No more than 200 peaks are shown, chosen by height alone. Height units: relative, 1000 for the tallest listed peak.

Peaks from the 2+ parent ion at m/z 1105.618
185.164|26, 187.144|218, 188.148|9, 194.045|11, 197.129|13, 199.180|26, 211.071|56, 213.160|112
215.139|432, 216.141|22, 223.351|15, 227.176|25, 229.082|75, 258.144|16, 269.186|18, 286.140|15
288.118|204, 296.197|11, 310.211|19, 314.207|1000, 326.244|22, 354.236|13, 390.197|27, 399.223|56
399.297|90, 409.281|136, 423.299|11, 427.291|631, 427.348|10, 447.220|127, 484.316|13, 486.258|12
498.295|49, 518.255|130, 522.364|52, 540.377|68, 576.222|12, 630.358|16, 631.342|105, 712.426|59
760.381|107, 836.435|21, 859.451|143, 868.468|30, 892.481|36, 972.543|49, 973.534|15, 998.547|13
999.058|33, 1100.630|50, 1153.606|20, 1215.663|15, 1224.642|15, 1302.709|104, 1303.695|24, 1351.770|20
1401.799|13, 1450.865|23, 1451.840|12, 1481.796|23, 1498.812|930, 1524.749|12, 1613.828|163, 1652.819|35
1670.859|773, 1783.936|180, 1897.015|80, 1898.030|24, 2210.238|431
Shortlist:
* TIVLIGDPVSDKIVELAGNEK | 0.99
PTMs: none | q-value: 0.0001 | From protein: Putative UspA domain protein (NVIE_004120, A0A060HGX9) | Position in protein: 107-127 | Order not shown by the fragments: T1-I2, P8-V9, N19-K21
Fragment ions:
185.164,internal IV-CO
187.144,a2
188.148,a2 13C
197.129,b2-H2O
199.180,internal LI-CO
213.160,internal IV
215.139,b2
216.141,b2 13C
227.176,internal LI
258.144,y2-H2O
286.140,internal IGD
296.197,b3-H2O
314.207,b3
326.244,internal IVL
390.197,y3
399.223,internal LIGD
399.297,a4
409.281,b4-H2O
427.291,b4
447.220,y4
518.255,y5
522.364,b5-H2O
540.377,b5
631.342,y6
712.426,b7
760.381,y7
859.451,y8
892.481,y17(2+)
972.543,y9
998.547,y19(2+)
1100.630,y10
1215.663,y11
1302.709,y12
1351.770,b13
1450.865,b14
1481.796,y14-NH3
1498.812,y14
1613.828,y15
1652.819,y16-H2O
1670.859,y16
1783.936,y17
1897.015,y18
1898.030,y18 13C
2210.238,parent

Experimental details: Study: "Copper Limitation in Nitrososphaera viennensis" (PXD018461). Biological source: Nitrososphaera viennensis EN76. Recorded for this sample: strain: EN76; material: cells; treatment: copper limitation (TETA chelator); time: 13 days; extract: TRIzol protein extract. The digesting enzyme was trypsin. Acquired on Q Exactive Plus. Where isotope peaks gave a fragment's charge, it was converted to its singly charged m/z.